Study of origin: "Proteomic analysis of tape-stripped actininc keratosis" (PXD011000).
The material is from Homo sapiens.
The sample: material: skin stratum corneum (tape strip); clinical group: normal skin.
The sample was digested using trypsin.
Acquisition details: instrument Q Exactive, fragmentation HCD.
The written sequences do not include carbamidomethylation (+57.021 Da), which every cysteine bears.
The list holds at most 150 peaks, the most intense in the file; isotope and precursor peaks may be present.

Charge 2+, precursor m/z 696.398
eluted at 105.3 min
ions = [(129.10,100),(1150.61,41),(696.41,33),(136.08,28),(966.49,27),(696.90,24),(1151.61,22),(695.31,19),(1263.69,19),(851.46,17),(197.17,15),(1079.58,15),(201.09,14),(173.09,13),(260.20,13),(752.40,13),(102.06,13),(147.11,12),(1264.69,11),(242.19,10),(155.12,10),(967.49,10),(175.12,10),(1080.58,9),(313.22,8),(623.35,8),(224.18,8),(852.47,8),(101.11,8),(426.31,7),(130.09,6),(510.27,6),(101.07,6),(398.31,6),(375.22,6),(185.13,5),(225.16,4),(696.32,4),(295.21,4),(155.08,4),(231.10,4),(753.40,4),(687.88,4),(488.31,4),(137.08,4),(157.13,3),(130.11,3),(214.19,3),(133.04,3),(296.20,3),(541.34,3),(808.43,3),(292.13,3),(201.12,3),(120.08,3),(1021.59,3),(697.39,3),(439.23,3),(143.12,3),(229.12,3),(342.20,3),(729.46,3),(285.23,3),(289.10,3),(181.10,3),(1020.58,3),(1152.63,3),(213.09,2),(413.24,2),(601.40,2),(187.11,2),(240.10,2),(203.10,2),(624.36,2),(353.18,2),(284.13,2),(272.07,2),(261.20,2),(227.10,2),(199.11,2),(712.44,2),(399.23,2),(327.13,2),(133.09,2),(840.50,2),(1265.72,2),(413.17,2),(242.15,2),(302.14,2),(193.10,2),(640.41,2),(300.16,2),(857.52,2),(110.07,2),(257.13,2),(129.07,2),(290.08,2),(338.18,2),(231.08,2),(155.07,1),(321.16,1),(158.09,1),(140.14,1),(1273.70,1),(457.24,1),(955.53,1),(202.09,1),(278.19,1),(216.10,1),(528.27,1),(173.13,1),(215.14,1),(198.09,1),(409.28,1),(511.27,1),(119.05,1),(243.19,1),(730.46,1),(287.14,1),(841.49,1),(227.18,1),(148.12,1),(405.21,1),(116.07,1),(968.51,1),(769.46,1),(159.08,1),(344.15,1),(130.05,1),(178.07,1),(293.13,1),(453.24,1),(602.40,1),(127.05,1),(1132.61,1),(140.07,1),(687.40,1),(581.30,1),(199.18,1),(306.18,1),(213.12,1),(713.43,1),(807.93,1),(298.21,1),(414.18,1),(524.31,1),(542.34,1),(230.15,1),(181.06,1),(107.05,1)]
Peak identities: y1 +R 175.12; y2 +Y 338.18; y3 +T 439.23; y4 +A 510.27; y5 +I 623.35; y6 +E 752.40; y7 +V 851.46; y8 +D 966.49; y9 +L 1079.58; y10 +A 1150.61; y11 +L 1263.69; b2 +KL 242.19; b3 +A 313.22; b4 +L 426.31; b6 +DV 640.41; y1-NH3 158.09; y2-NH3 321.16; y10-H2O 1132.61; b2-H2O 224.18; b2-NH3 225.16; b3-H2O 295.21; b3-NH3 296.20; b4-NH3 409.28; b5-NH3 524.31; a1 101.11; a2 214.19; a3 285.23; a4 398.31; parent-H2O^2+ 687.40; parent-NH3^2+ 687.88; int. AT-H2O 155.08; int. LA-CO 157.13; int. AT 173.09; int. LA 185.13; int. LD-CO 201.12; int. LD 229.12; int. LAL 298.21; int. ALD 300.16; int. VEI 342.20; int. ALDV 399.23; int. LALD 413.24; imm. E 102.06; imm. Y 136.08; imm. Y iso1 137.08; b2 iso1 243.19; y4 iso1 511.27; y5 iso1 624.36; y6 iso1 753.40; y7 iso1 852.47; y8 iso1 967.49; y9 iso1 1080.58; y10 iso1 1151.61; y10 iso2 1152.63; y11 iso1 1264.69
Proposed peptide: KLALDVEIATYR
Estimated confidence: 0.99
Mods: none | Backbone bonds with an ion: 11 of 11 | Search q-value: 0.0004 | Precursor neutral mass: 1390.781 Da | Stretches of unproven order: none